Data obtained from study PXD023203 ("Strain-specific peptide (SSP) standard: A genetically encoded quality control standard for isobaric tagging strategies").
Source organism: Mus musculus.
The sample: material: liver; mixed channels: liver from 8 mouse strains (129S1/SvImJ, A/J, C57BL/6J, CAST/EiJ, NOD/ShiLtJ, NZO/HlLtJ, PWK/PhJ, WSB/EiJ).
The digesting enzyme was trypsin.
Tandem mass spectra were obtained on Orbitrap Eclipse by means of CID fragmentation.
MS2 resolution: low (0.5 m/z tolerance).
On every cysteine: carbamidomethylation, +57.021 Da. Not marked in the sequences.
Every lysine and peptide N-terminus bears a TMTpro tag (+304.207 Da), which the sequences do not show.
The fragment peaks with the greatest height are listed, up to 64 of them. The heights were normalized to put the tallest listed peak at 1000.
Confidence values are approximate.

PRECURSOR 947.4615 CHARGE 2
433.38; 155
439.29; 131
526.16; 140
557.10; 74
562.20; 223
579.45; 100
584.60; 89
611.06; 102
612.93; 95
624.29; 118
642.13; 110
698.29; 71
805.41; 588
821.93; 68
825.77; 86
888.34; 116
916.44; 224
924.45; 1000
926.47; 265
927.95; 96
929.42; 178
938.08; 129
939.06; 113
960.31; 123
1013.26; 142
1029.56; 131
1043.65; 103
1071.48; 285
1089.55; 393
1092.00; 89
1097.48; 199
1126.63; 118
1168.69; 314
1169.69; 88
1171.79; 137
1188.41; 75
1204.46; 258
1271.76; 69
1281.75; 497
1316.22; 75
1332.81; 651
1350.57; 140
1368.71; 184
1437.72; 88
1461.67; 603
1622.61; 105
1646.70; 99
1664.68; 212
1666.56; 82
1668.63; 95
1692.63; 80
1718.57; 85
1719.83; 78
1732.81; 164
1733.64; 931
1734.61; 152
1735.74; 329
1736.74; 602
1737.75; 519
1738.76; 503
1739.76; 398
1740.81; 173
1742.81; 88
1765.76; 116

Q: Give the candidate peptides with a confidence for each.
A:
1. QEQDT[Formyl]YALSSYTR (prob. 90%)

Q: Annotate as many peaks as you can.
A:
433.38 → b1
439.29 → y3
526.16 → y4
562.20 → b2
805.41 → b4
916.44 → b5-H2O
960.31 → y8
1071.48 → y9-H2O
1089.55 → y9
1097.48 → b6
1168.69 → b7
1169.69 → b7 M+1
1204.46 → y10
1281.75 → b8
1332.81 → y11
1350.57 → b9-H2O
1368.71 → b9
1437.72 → b10-H2O
1461.67 → y12
1719.83 → b12

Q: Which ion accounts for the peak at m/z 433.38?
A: The peak at m/z 433.38 comes from b1, that is, the first residue (Q), charge 1+.